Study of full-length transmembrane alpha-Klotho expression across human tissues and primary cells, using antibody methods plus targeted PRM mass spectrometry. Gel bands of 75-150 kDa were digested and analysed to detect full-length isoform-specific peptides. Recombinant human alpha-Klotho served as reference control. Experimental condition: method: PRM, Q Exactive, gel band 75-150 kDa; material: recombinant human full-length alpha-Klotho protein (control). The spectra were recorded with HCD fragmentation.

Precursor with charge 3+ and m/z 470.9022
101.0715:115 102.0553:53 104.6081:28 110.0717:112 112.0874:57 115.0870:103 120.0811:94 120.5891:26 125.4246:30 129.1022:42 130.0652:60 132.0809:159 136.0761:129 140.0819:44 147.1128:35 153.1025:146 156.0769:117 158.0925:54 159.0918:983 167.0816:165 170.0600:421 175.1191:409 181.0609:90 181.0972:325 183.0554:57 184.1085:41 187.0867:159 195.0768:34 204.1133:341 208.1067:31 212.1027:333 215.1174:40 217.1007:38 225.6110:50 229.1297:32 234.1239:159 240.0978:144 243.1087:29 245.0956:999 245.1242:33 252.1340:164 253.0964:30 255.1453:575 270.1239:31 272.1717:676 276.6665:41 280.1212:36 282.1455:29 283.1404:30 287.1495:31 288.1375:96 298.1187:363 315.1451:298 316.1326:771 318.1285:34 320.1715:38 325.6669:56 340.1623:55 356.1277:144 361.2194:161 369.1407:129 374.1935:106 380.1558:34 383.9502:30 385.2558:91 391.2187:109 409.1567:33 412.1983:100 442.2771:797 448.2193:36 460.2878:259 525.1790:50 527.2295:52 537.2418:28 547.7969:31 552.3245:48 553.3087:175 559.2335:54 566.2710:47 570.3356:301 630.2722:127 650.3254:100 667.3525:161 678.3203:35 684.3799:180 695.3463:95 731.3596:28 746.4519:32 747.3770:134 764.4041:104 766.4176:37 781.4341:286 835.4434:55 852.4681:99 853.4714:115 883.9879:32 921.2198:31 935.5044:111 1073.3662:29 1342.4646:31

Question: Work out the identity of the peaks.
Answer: y1 +R at 175.1191; y2 +P at 272.1717; y3 +L at 385.2558; y4 +G at 442.2771; y5 +Q at 570.3356; y6 +N at 684.3799; y7 +P at 781.4341; y7 2+ at 391.2187; y8 +A at 852.4681; b2 +WQ at 315.1451; b3 +P at 412.1983; b4 +M(+15.99) at 559.2335; b5 +A at 630.2722; y1-NH3 at 158.0925; y2-NH3 at 255.1453; y5-NH3 at 553.3087; y6-NH3 at 667.3525; y7-NH3 at 764.4041; y8-NH3 at 835.4434; y9-CH4SO at 935.5044; b2-NH3 at 298.1187; b5-CH4SO at 566.2710; a2 at 287.1495; internal-PN-CO at 184.1085; internal-PN at 212.1027; internal-PM(+15.99)-CO at 217.1007; internal-NQ at 243.1087; internal-PM(+15.99) at 245.0956; internal-APN at 283.1404; internal-PM(+15.99)A at 316.1326; internal-PNQ at 340.1623; internal-PM(+15.99)APN at 527.2295; Imm-Q at 101.0715; Imm-R-NH3 at 112.0874; Imm-W at 159.0918

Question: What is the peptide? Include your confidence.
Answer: {"WQPM(+15.99)APNQGLPR": "99%"}

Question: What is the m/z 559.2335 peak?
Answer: The peak at m/z 559.2335 comes from b4, that is, the first 4 residues (WQPM), charge 1+.

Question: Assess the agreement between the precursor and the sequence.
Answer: The error is -1.9 ppm, given a calculated m/z of 470.9031.

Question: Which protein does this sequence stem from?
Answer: Klotho (KL, Q9UEF7), residues 638 to 649.